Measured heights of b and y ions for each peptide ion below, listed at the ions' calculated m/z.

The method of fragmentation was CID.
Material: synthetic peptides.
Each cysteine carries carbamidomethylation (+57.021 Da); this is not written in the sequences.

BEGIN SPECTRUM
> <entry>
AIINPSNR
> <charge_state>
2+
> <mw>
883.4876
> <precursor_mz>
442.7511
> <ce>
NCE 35
# Peak m/z	Height [%]	label
185.128	35	b2
237.127	2	y4^2
289.162	1	y2
294.148	1	y5^2
298.213	27	b3
350.690	96	y6^2
376.194	3	y3
407.233	3	y7^2
412.255	39	b4
473.247	100	y4
587.290	85	y5
700.374	79	y6
END SPECTRUM

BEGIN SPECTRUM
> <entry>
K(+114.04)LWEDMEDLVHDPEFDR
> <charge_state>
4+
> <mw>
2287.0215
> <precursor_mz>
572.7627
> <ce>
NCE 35
# Peak m/z	Height [%]	label
271.658	1	b3^2
332.158	2	y5^2
336.179	2	b4^2
356.229	7	b2
376.521	2	y9^3
389.672	1	y6^2
393.693	6	b5^2
414.863	3	y10^3
437.214	8	y3
458.201	13	y7^2
459.213	15	b6^2
501.558	17	y12^3
507.736	42	y8^2
523.734	18	b7^2
539.900	7	y13^3
542.309	6	b3
564.278	16	y9^2
581.248	4	b8^2
582.914	1	y14^3
617.945	3	b14^3
621.791	100	y10^2
637.790	14	b9^2
644.940	16	y15^3
663.310	3	y5
671.351	6	b4
686.312	40	y11^2
687.324	28	b10^2
751.833	7	y12^2
755.853	1	b11^2
778.337	1	y6
786.378	9	b5
809.346	10	y13^2
813.367	3	b12^2
873.867	1	y14^2
915.396	2	y7
917.419	6	b6
926.415	2	b14^2
END SPECTRUM

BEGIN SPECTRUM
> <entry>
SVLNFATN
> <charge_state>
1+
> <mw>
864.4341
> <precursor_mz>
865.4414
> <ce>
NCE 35
# Peak m/z	Height [%]	label
300.192	3	b3
305.146	1	y3
414.235	8	b4
452.214	19	y4
561.303	92	b5
566.257	41	y5
632.340	100	b6
679.341	71	y6
733.388	89	b7
778.409	1	y7
END SPECTRUM